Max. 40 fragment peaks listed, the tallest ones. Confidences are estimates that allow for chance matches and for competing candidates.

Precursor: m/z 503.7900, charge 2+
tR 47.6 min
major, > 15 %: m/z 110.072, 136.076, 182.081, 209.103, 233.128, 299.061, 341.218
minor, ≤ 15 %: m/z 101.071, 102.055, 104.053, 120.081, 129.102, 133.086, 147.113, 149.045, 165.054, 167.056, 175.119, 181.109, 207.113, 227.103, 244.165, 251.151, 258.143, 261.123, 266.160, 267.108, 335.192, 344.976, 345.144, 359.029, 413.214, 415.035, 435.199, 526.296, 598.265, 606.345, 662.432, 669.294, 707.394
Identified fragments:
182.081: y1+
345.144: y2+
266.160: b2+
662.432: b6+
110.072: imm H
136.076: imm Y
Candidate sequences:
1. KHLLVAYY (confidence 40%)

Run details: Cleaved with trypsin. Spectra from Q Exactive HF, fragmentation method HCD.